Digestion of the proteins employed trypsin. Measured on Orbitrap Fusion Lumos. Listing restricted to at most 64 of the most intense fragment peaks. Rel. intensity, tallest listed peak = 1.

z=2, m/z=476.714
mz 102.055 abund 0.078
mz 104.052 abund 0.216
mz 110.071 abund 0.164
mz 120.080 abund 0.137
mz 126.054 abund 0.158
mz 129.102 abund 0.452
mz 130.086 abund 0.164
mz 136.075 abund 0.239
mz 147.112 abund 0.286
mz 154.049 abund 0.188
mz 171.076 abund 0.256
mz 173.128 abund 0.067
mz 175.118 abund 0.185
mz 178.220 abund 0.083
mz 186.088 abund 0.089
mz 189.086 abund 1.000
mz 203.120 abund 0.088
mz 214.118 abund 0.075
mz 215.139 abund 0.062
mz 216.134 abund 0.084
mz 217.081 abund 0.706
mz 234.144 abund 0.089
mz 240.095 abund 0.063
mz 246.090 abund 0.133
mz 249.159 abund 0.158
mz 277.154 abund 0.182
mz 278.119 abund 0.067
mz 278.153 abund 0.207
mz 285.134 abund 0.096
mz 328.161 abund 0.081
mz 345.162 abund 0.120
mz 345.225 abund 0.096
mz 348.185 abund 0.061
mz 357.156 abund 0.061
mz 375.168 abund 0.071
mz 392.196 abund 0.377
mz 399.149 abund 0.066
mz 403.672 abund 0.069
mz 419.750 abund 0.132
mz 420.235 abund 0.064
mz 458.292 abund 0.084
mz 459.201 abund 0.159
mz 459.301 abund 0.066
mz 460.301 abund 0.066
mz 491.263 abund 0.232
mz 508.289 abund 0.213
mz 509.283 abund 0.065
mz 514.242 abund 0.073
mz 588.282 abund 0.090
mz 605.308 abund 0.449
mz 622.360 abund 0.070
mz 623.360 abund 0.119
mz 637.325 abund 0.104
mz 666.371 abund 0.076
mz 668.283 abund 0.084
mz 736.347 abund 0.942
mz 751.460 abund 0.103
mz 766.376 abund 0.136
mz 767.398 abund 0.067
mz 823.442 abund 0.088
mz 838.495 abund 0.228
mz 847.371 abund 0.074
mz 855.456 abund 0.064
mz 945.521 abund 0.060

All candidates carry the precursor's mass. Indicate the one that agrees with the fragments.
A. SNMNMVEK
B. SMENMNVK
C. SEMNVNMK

SEMNVNMK, choice C.

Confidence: 0.99
Fragment ions:
m/z 147.112: y1
m/z 278.153: y2
m/z 392.196: y3
m/z 491.263: y4
m/z 605.308: y5
m/z 736.347: y6
m/z 217.081: b2
m/z 129.102: y1-H2O
m/z 130.086: y1-NH3
m/z 375.168: y3-NH3
m/z 588.282: y5-NH3
m/z 847.371: y7-H2O
m/z 189.086: a2
m/z 214.118: int NV
m/z 246.090: int MN
m/z 328.161: int NVN
m/z 459.201: int MNVN
m/z 102.055: Imm-E
m/z 104.052: Imm-M